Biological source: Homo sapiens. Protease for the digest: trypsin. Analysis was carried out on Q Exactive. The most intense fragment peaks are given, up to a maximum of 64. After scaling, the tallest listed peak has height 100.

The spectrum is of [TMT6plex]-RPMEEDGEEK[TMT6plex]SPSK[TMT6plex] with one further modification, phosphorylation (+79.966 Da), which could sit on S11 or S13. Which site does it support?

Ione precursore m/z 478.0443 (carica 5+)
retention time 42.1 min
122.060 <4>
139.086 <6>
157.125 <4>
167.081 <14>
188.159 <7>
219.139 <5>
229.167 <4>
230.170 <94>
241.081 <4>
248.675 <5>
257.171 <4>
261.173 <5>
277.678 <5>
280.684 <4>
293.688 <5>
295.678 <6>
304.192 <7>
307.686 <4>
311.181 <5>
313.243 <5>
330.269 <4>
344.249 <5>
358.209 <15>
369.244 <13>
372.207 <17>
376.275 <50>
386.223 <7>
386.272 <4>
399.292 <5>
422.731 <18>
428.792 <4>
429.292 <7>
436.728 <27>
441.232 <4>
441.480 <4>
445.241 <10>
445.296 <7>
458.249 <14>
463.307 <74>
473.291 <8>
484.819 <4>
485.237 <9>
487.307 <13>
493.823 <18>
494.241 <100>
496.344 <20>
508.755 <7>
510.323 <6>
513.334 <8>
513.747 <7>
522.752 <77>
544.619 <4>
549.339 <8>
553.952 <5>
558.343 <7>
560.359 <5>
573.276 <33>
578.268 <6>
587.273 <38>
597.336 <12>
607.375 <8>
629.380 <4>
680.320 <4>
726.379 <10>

There is a fit between y3(2+) at 280.684, y2 at 463.307 and y3 at 560.359 and S11, and none between y3(2+) at 280.684, y2 at 463.307 and y3 at 560.359 and S13. S11 carries the modification: [TMT6plex]-RPMEEDGEEK[TMT6plex]S[Phospho]PSK[TMT6plex].

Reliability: very strong, 99%
Peak assignments:
376.28: y1
463.31: y2
560.36: y3
280.68: y3(2+)
386.27: b1
307.69: b3(2+)
372.21: b4(2+)
436.73: b5(2+)
494.24: b6(2+)
522.75: b7(2+)
587.27: b8(2+)
553.95: b10(3+)
445.30: y2-18
629.38: y4-98
493.82: y5-98(2+)
558.34: y6-98(2+)
597.34: b3-17
726.38: b4-17
485.24: b6-18(2+)
513.75: b7-18(2+)
578.27: b8-18(2+)
487.31: internal EK[TMT6plex]
230.17: tag ion